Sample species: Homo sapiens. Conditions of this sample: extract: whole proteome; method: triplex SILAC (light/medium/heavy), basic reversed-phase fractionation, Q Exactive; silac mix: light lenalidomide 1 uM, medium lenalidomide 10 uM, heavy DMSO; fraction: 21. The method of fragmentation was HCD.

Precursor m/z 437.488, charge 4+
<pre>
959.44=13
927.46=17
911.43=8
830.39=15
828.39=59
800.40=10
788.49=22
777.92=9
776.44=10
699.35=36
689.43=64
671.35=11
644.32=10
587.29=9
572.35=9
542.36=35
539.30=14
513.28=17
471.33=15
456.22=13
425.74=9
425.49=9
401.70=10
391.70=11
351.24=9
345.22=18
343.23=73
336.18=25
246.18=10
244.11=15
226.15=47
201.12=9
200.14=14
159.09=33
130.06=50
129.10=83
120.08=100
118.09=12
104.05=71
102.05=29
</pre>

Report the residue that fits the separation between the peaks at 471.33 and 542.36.
Gap: 71.03 | Match: alanine (A) | Residue mass: 71.04

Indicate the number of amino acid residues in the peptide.
Number of residues: 15.

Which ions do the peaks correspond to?
118.09 -> y1, 246.18 -> y2, 343.23 -> y3, 471.33 -> y4, 542.36 -> y5, 689.43 -> y6, 345.22 -> y6^2, 788.49 -> y7, 539.30 -> y14^3, 587.29 -> b5, 644.32 -> b6, 830.39 -> b7, 959.44 -> b8, 200.14 -> AK internal, 226.15 -> KP internal, 244.11 -> GW internal, 102.05 -> Imm-E, 104.05 -> Imm-M, 120.08 -> Imm-F, 159.09 -> Imm-W

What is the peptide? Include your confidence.
1. MGRLEGWEVFAKPKV (99%)

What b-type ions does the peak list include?
b5, b6, b7 and b8.